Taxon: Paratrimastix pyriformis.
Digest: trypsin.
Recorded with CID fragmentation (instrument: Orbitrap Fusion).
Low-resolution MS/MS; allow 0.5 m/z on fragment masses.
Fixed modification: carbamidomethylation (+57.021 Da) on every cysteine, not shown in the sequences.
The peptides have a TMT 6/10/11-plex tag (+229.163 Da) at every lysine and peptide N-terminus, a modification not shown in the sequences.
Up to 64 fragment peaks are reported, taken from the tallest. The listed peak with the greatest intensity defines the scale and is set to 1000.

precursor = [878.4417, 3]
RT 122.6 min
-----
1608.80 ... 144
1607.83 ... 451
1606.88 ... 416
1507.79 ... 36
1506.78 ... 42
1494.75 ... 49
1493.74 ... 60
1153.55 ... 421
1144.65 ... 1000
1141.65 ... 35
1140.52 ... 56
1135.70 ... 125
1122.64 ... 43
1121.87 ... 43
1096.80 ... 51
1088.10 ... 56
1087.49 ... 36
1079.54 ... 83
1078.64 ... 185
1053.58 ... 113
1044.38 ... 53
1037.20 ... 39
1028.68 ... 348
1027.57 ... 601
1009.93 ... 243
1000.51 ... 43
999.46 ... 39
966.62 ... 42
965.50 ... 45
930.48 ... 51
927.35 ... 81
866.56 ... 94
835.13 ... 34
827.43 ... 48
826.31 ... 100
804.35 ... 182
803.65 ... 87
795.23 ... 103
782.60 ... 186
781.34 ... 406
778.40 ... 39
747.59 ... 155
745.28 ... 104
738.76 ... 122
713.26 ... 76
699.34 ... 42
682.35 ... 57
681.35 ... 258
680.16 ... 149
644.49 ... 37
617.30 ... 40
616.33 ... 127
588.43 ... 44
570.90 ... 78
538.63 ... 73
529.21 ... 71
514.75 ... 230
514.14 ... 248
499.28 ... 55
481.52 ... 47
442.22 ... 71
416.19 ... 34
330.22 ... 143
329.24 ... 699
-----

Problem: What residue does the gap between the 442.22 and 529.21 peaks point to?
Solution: It works out to 86.99, which fits serine (S) (residue mass 87.03).

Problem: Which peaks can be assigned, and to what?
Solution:
329.24: y_3
442.22: y_4
529.21: y_5
616.33: y_6
745.28: y_7
930.48: y_9
1027.57: y_10
514.75: y_10(2+)
1140.52: y_11
570.90: y_11(2+)
778.40: y_15(2+)
835.13: y_16(2+)
927.35: y_18(2+)
680.16: b_3
781.34: b_4
965.50: b_6
1078.64: b_7
1135.70: b_8
1493.74: b_11
747.59: b_11(2+)
1606.88: b_12
804.35: b_12(2+)
1009.93: b_16(2+)
1096.80: b_18(2+)
1153.55: b_19(2+)
1122.64: y_11-18
499.28: b_2-18
795.23: b_12-18(2+)
1000.51: b_16-18(2+)
826.31: y_16-18(2+) or y_16-17(2+)
617.30: y_6 iso1
1028.68: y_10 iso1
1079.54: b_7 iso1
1141.65: y_11 iso1
1494.75: b_11 iso1
1607.83: b_12 iso1

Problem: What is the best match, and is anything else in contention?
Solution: TWYTPSLGDQDLPGQESSLPGR
Confidence: confident, 99%

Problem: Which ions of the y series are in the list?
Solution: y3, y4, y5, y6, y7, y9, y10, y11, y15, y16 and y18.

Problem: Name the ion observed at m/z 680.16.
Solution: The signal at m/z 680.16 is annotated b_3: the first 3 residues (TWY), charge 1+.

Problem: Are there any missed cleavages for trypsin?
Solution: No missed cleavages.